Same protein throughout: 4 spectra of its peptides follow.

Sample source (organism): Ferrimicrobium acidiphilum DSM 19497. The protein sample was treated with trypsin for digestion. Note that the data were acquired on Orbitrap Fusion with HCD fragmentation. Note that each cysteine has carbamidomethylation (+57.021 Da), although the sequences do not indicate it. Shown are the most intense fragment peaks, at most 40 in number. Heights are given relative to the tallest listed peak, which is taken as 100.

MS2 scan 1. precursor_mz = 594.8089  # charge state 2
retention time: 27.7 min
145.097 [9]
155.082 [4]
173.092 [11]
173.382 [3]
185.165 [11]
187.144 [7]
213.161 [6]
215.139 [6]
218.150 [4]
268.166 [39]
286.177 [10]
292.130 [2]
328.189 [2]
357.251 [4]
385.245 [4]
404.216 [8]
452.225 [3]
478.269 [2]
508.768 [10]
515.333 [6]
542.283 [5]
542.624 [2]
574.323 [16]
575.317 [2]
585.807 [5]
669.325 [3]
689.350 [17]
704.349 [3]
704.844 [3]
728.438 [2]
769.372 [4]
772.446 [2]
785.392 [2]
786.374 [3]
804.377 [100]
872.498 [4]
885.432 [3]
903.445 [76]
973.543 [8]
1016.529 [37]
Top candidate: ATLVDDGIGEAK
Match probability: 99%
Peak labels: y2 218.150 | y4 404.216 | y6 574.323 | y7 689.350 | y8 804.377 | y9 903.445 | y9(2+) 452.225 | y10 1016.529 | y10(2+) 508.768 | b2 173.092 | b3 286.177 | b4 385.245 | y8-H2O 786.374 | y9-H2O 885.432 | b2-H2O 155.082 | b3-H2O 268.166 | a2 145.097 | a4 357.251 | p-H2O(2+) 585.807 | internal LV-CO 185.165 | internal TL-CO 187.144 | internal LV 213.161 | internal TL 215.139 | internal LVD 328.189

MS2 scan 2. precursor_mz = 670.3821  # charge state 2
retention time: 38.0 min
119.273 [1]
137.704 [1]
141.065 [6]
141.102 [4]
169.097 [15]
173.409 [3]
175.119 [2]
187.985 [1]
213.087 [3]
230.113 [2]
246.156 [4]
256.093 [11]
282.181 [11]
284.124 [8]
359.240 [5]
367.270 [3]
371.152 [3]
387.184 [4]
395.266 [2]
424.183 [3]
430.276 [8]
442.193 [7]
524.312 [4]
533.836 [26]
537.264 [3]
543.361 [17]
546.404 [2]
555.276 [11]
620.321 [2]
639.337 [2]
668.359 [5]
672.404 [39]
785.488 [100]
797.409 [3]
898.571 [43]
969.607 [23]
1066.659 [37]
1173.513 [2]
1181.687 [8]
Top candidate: GTDPAILELAIAR
Match probability: 99%
Peak labels: y1 175.119 | y2 246.156 | y3 359.240 | y4 430.276 | y5 543.361 | y6 672.404 | y7 785.488 | y8 898.571 | y9 969.607 | y10 1066.659 | y10(2+) 533.836 | y11 1181.687 | b4 371.152 | b5 442.193 | b6 555.276 | b7 668.359 | b8 797.409 | b2-H2O 141.065 | b3-H2O 256.093 | b5-H2O 424.183 | b6-H2O 537.264 | internal PA-CO 141.102 | internal PA 169.097 | internal DP 213.087 | internal PAI 282.181 | internal DPA 284.124 | internal PAIL 395.266

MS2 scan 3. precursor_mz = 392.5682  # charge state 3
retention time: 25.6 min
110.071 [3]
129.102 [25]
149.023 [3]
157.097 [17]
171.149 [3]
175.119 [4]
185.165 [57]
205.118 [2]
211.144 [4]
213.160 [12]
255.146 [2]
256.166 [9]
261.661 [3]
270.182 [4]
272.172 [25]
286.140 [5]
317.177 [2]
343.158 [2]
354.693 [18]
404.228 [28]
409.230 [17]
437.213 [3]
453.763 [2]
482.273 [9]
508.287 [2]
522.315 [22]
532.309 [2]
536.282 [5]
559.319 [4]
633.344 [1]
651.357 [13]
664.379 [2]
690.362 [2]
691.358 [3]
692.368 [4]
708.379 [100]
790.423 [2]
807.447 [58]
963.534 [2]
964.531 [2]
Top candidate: LVGVVGELHPR
Match probability: 99%
Peak labels: y1 175.119 | y2 272.172 | y3 409.230 | y3(2+) 205.118 | y4 522.315 | y4(2+) 261.661 | y5 651.357 | y6 708.379 | y6(2+) 354.693 | y7 807.447 | y7(2+) 404.228 | y8(2+) 453.763 | y9 963.534 | y9(2+) 482.273 | b2 213.160 | b3 270.182 | y2-NH3 255.146 | y5-H2O 633.344 | y5-H2O(2+) 317.177 | y6-H2O 690.362 | y6-NH3 691.358 | y7-NH3 790.423 | a2 185.165 | internal VG-CO 129.102 | internal VG 157.097 | internal VGV 256.166 | internal VGE 286.140 | internal GELH 437.213 | immonium H 110.071 | y9 13C 964.531

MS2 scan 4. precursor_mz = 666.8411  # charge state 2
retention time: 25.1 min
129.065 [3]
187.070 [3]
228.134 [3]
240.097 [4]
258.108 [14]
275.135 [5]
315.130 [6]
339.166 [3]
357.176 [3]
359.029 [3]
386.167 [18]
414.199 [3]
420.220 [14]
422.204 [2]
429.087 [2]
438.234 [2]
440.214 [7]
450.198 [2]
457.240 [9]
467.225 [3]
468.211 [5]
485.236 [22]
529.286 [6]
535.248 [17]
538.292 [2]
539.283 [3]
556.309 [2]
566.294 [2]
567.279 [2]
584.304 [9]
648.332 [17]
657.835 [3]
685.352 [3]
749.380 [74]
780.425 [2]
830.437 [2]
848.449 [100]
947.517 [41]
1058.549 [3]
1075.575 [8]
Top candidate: AGEQVVTLDGSTR
Match probability: 99%
Peak labels: y4 420.220 | y5 535.248 | y6 648.332 | y7 749.380 | y8 848.449 | y9 947.517 | y10 1075.575 | y10(2+) 538.292 | b2 129.065 | b3 258.108 | b4 386.167 | b5 485.236 | b6 584.304 | b7 685.352 | y8-H2O 830.437 | y10-NH3 1058.549 | y10-H2O(2+) 529.286 | b3-H2O 240.097 | b5-H2O 467.225 | b5-NH3 468.211 | b6-H2O 566.294 | b6-NH3 567.279 | b8-H2O 780.425 | a5 457.240 | a6 556.309 | p-H2O(2+) 657.835 | internal GE 187.070 | internal QV 228.134 | internal GEQ 315.130 | internal EQV-H2O 339.166 | internal EQV 357.176 | internal GEQV 414.199

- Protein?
  Phenylalanine--tRNA ligase beta subunit (pheT, A0A0D8FSR6).

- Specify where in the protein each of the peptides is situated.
  ATLVDDGIGEAK (79-90), AGEQVVTLDGSTR (296-308), GTDPAILELAIAR (377-389), LVGVVGELHPR (666-676).

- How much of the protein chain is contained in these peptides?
  The peptides include 49 of the 807 residues of the protein (6%).